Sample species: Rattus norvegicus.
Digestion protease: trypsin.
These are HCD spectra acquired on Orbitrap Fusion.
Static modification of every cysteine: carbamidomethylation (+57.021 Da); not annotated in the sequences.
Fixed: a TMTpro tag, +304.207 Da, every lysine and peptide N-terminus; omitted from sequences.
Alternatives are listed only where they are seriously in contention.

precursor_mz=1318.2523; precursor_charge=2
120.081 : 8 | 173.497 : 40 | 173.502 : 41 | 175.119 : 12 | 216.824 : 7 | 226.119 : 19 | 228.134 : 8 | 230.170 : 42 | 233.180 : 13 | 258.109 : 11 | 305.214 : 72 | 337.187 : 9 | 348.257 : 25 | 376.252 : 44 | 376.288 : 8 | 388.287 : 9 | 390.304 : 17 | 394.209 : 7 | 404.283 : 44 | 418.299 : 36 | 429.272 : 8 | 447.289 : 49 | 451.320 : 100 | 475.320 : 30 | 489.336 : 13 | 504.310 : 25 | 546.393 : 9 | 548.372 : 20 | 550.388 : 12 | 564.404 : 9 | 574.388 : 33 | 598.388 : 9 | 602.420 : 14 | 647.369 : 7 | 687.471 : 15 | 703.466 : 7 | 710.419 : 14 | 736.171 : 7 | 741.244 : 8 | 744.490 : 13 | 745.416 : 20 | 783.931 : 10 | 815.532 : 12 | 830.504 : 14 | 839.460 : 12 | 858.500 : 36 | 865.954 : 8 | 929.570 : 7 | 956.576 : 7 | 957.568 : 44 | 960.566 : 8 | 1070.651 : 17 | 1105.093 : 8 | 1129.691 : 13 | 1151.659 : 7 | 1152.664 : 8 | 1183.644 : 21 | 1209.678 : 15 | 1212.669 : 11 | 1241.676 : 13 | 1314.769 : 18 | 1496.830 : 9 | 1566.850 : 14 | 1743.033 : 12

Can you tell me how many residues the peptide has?
It contains 21 residues.

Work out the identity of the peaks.
mz,ion
226.119,internal AGP
305.214,tag ion
348.257,a(1)
376.252,b(1)
447.289,b(2)
451.320,y(1)
504.310,b(3)
550.388,y(2)
710.419,y(3)
745.416,b(6)
830.504,a(7)
839.460,y(4)
858.500,b(7)
929.570,a(8)
957.568,b(8)
1070.651,b(9)

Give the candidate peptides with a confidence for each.
AAGPGSLVLPGSLTASLECVK
Confidence: 99%

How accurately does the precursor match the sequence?
theoretical_mz=1318.2529; error=-0.4 ppm.